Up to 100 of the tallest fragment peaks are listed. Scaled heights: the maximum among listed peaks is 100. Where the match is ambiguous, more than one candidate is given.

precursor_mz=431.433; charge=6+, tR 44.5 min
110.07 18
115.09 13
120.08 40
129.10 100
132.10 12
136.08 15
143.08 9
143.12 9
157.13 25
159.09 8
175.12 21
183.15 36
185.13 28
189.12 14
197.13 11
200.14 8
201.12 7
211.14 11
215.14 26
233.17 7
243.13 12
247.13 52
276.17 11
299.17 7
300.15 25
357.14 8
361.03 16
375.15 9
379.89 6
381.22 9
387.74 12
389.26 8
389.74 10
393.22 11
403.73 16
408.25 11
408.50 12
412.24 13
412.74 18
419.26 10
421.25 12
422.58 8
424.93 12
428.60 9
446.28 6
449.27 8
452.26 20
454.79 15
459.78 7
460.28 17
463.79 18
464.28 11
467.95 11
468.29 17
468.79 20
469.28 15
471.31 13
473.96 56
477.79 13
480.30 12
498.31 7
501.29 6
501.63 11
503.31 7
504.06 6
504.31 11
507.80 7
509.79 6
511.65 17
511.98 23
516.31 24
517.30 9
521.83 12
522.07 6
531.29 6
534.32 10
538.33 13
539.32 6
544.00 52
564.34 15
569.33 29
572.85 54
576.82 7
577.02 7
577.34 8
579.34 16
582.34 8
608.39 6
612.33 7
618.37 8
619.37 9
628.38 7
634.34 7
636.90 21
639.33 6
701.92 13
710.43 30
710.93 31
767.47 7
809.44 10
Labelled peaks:
175.12: y1 +R
387.74: y6^2+
452.26: y7^2+ +E
516.31: y8^2+ +K
572.85: y9^2+ +L
636.90: y10^2+ +K
424.93: y10^3+
710.43: y11^2+ +F
473.96: y11^3+
511.65: y12^3+ +I
544.00: y13^3+ +P
243.13: b2 +EI
498.31: b4 +RV
421.25: b7^2+ +KTN
477.79: b8^2+ +L
507.80: y8-NH3^2+
564.34: y9-NH3^2+
628.38: y10-NH3^2+
701.92: y11-NH3^2+
381.22: b3-H2O
480.30: b4-H2O
608.39: b5-H2O
412.24: b7-H2O^2+
412.74: b7-NH3^2+
468.79: b8-H2O^2+
469.28: b8-NH3^2+
215.14: a2
428.60: precursor-NH3^6+
389.26: int(IFK)
120.08: F immonium
511.98: y12^3+ isotope
710.93: y11^2+ isotope
Proposed peptide: EIRVKTNLPIFKLKESTVRRR (confidence 0.99)
Modifications: none; Formula: C115H203N37O30; Calculated mass: 2582.5497 Da; Matched intensity: 41%; Bonds covered: 12 of 20; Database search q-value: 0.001; From protein: Sorting nexin-3 (SNX3, O60493); Position in protein: 50-70; Taxon: Homo sapiens; Precursor neutral mass: 2582.554 Da; Stretches of unproven order: E1-I2, R3-V4, K5-N7, S16-R20

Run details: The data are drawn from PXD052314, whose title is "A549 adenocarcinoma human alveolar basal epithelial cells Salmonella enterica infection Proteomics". Organisms in this study: Escherichia coli and Homo sapiens. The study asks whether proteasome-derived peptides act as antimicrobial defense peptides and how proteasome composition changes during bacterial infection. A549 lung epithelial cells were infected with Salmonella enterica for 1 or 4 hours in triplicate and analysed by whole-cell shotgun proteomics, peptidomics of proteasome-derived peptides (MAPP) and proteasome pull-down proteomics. The sample: strain: A549; material: cells. Sample preparation did not include digestion with a protease. Mass spectrometer: Orbitrap Exploris 480. Fragmentation method: HCD.